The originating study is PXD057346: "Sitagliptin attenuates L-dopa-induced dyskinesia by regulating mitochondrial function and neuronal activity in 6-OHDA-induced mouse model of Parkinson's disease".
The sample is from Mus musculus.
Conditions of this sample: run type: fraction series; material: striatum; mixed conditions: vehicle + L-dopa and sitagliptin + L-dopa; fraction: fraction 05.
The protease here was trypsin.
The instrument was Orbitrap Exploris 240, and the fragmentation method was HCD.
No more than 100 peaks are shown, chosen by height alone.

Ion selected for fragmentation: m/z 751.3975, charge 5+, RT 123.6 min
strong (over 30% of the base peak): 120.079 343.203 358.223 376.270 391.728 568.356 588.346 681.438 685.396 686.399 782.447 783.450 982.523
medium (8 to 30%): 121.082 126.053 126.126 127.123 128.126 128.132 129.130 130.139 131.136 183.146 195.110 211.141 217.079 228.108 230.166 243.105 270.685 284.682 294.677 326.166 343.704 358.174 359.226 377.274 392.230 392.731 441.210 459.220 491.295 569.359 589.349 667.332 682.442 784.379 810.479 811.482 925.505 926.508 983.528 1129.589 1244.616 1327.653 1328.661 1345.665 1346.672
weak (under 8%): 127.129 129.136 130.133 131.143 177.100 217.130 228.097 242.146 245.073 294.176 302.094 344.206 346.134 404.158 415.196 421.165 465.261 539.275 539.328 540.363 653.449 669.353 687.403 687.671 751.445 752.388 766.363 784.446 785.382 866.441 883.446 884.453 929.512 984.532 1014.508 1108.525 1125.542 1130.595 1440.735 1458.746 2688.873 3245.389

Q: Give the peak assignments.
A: 376.270 (y1 +K[TMT6plex]); 491.295 (y2 +D); 588.346 (y3 +P); 294.677 (y3^2+); 685.396 (y4 +P); 343.203 (y4^2+); 782.447 (y5 +P); 391.728 (y5^2+); 929.512 (y6 +F); 465.261 (y6^2+); 358.223 (b1 +[TMT6plex]-Q); 568.356 (b3 +PL); 681.438 (b4 +L); 810.479 (b5 +E); 925.505 (b6 +D); 982.523 (b7 +G); 1129.589 (b8 +F); 1244.616 (b9 +D); 1345.665 (b10 +T); 1458.746 (b11 +I); 1327.653 (b10-H2O); 1440.735 (b11-H2O); 540.363 (a3); 653.449 (a4); 183.146 (internal PL-CO); 195.110 (internal PP); 211.141 (internal PL); 217.079 (internal DT); 242.146 (internal QL); 243.105 (internal NQ); 245.073 (internal ED); 302.094 (internal EDG); 326.166 (internal PLD); 358.174 (internal PLM[Oxidation]); 421.165 (internal GFDT); 459.220 (internal PLM[Oxidation]T); 539.275 (internal PLDVN); 667.332 (internal PLDVNQ); 669.353 (internal PLM[Oxidation]TPL); 120.079 (imm. F); 230.166 (intact tag); 126.126 (reporter ion); 127.123 (reporter ion); 127.129 (reporter ion); 128.126 (reporter ion); 128.132 (reporter ion); 129.130 (reporter ion); 129.136 (reporter ion); 130.133 (reporter ion); 130.139 (reporter ion); 131.136 (reporter ion); 131.143 (reporter ion); 121.082 (imm. F isotope); 343.704 (y4^2+ isotope); 344.206 (y4^2+ 2nd isotope); 359.226 (b1 isotope); 377.274 (y1 isotope); 392.230 (y5^2+ isotope); 392.731 (y5^2+ 2nd isotope); 569.359 (b3 isotope); 589.349 (y3 isotope); 682.442 (b4 isotope); 686.399 (y4 isotope); 687.403 (y4 2nd isotope); 783.450 (y5 isotope); 784.446 (y5 2nd isotope); 811.482 (b5 isotope); 926.508 (b6 isotope); 983.528 (b7 isotope); 984.532 (b7 2nd isotope); 1130.595 (b8 isotope); 1328.661 (b10-H2O isotope); 1346.672 (b10 isotope)

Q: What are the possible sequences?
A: {"[TMT6plex]-QPLLEDGFDTIPLM[Oxidation]TPLDVNQLQFPPPDK[TMT6plex]": "fairly high"}

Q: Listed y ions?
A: y1, y2, y3, y4, y5 and y6.